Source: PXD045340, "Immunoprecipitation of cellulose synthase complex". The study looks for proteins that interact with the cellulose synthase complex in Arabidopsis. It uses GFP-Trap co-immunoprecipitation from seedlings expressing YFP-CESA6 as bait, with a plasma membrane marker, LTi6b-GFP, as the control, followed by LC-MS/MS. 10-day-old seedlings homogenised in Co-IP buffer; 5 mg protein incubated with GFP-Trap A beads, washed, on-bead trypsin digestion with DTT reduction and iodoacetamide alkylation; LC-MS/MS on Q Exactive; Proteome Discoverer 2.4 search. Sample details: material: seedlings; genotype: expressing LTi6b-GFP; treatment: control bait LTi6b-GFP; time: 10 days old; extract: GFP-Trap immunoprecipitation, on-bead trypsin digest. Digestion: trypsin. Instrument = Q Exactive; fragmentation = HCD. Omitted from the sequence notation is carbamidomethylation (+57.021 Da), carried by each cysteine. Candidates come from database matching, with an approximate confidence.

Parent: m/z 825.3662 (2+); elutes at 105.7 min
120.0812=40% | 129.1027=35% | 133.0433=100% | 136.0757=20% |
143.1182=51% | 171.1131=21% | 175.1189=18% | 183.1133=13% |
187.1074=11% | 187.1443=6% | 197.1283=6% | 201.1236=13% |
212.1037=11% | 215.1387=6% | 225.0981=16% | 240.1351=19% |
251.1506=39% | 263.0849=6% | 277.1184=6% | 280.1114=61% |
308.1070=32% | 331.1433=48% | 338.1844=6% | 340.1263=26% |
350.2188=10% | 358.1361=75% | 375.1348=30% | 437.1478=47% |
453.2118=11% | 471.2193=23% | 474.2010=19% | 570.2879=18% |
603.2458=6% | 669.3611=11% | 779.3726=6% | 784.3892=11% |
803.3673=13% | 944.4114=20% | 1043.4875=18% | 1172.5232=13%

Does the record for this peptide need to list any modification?
Negative.

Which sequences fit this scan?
{"GICFEVCDVVLHSD": "very strong"}

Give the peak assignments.
  120.08 F immonium
  133.04 C(cam) immonium
  143.12 a2
  171.11 b2
  225.10 internal HS
  251.15 internal LH
  277.12 internal FE
  280.11 internal CF-CO
  308.11 internal CF
  331.14 b3
  338.18 internal LHS
  340.13 y3-H2O
  350.22 internal VLH
  358.14 y3
  375.13 internal VCD
  437.15 internal CFE
  453.21 y4-H2O
  471.22 y4
  474.20 internal VCDV
  570.29 y5
  669.36 y6
  784.39 y7
  944.41 y8
  1043.49 y9
  1172.52 y10

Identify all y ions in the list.
y3, y4, y5, y6, y7, y8, y9 and y10.